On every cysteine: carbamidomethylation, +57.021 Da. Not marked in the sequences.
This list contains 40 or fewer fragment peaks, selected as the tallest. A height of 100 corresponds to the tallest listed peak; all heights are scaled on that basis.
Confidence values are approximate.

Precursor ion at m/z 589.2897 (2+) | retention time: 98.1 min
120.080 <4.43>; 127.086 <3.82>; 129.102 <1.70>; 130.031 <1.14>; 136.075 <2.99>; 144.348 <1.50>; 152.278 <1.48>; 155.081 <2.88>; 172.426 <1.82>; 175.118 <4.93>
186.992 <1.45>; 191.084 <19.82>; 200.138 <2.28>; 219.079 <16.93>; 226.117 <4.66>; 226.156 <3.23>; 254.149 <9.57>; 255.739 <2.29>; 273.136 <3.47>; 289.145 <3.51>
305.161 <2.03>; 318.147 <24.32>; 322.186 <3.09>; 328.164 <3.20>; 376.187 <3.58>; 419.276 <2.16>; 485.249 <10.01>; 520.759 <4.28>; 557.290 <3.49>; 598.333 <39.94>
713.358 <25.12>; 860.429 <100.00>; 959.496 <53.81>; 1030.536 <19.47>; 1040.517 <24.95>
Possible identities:
1. M[Oxidation]AVFDLYFR - secure
Modified residues: oxidation on M1
Share of listed intensity explained: 84%
Interpreted peaks: 120.080 [immonium F]; 136.075 [immonium Y]; 155.081 [b_2-CH4SO]; 175.118 [y_1]; 191.084 [a_2]; 219.079 [b_2]; 254.149 [b_3-CH4SO]; 305.161 [y_2-NH3]; 318.147 [b_3]; 322.186 [y_2]; 376.187 [int(FDL)]; 485.249 [y_3]; 557.290 [precursor-CH4SO++]; 598.333 [y_4]; 713.358 [y_5]; 860.429 [y_6]; 959.496 [y_7]; 1030.536 [y_8]

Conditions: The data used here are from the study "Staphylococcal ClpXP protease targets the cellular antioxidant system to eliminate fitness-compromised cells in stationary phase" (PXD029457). The sample was taken from Staphylococcus aureus. Protease used: trypsin. Data acquired on Orbitrap Fusion Lumos.